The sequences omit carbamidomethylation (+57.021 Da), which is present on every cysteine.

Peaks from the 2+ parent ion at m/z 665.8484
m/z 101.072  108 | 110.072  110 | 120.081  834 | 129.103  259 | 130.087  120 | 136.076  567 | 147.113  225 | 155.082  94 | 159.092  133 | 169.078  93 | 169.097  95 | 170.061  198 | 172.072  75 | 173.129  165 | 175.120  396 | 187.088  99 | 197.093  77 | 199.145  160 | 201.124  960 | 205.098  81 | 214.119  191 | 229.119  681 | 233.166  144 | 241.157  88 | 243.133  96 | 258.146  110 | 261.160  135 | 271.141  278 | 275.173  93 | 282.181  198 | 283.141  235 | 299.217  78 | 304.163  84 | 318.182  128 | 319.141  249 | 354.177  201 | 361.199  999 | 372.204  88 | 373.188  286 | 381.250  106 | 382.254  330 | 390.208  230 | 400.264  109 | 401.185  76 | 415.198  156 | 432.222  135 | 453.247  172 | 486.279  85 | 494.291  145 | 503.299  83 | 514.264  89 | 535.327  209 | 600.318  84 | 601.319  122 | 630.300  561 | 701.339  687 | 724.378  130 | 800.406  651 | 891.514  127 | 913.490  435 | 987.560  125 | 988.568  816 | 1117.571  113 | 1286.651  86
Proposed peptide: VNGFLVAPGDWR
Est. probability: 0.99
Modified residues: none
Theoretical neutral mass: 1329.6830 Da
Share of listed intensity explained: 41%
Cleavages seen: 8 of 11
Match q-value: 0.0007
Source protein: Glycosyl transferase family 1 domain-containing protein (SMACR_05699, A0A8S8ZNX9)
Position in protein: 767-778
Neutral mass: 1329.682 Da
Order not shown by the fragments: V1-N2, P8-D10
Annotated peaks:
361.20 y2
120.08 imm. F
701.34 y6
800.41 y7
630.30 y5
913.49 y8
175.12 y1
271.14 b3
319.14 internal NGF
214.12 b2
432.22 internal NGFL
159.09 imm. W
318.18 internal GFL
1117.57 y10
381.25 internal LVAP
514.26 b5-NH3
197.09 b2-NH3
401.19 b4-NH3

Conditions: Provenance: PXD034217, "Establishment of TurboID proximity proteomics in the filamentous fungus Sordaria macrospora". Sample from Sordaria macrospora. Sample details: material: mycelium; medium: Sordaria Westergaard's medium with 50 nM biotin and 40 mg/L arginine; time: 4 days growth; treatment: biotin boost 10 µM, 30 min; extract: biotin affinity purification (Strep-Tactin). Digestion was done with trypsin. Recorded on Q Exactive HF. Charge deconvolution was applied to those fragments whose charge was readable.